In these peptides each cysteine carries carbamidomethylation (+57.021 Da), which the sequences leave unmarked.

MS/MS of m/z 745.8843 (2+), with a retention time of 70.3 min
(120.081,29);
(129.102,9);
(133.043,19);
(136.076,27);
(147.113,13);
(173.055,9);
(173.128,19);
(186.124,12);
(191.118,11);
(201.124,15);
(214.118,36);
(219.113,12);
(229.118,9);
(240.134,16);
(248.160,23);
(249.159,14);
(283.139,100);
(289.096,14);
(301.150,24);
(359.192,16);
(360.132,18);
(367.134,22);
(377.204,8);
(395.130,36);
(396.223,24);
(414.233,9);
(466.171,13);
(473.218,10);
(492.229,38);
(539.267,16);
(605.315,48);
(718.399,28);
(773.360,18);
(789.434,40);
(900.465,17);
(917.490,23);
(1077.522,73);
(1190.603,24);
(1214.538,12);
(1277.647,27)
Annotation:
147.113  y1 +K
248.160  y2 +T
377.204  y3 +E
492.229  y4 +D
605.315  y5 +L
718.399  y6 +I
789.434  y7 +A
917.490  y8 +Q
1077.522  y9 +C
539.267  y9++
1190.603  y10 +L
1277.647  y11 +S
214.118  b2 +(carb)-GI
301.150  b3 +S
414.233  b4 +L
773.360  b7 +CQA
129.102  y1-H2O
359.192  y3-H2O
900.465  y8-NH3
283.139  b3-H2O
396.223  b4-H2O
186.124  a2
173.128  int(IS-CO)
201.124  int(IS)
229.118  int(LD)
289.096  int(CQ)
360.132  int(CQA)
473.218  int(LCQA)
133.043  imm(C(cam))
Call: (carb)-GISLCQAILDETK
ID confidence: probable
PTMs: carbamylation on the N-terminus
Error: +6.3 ppm
Intensity explained: 78%
Cleavages seen: 11 of 12
From protein: Annexin A1 (ANXA1, P04083)
Residues: 320-332
Precursor neutral mass: 1489.754 Da
Order not shown by the fragments: G1-I2

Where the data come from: The sample comes from Homo sapiens. Sample conditions: strain: HCA2-hTert; material: primary fibroblasts; genotype: wild type; treatment: heavy SILAC labeling (13C6 Arg, 13C6 Lys); time: 4 days of labeling; medium: SILAC MEM with 15% dialyzed FBS; setting: confluent quiescent culture; fraction: 3. The spectra were recorded with HCD fragmentation.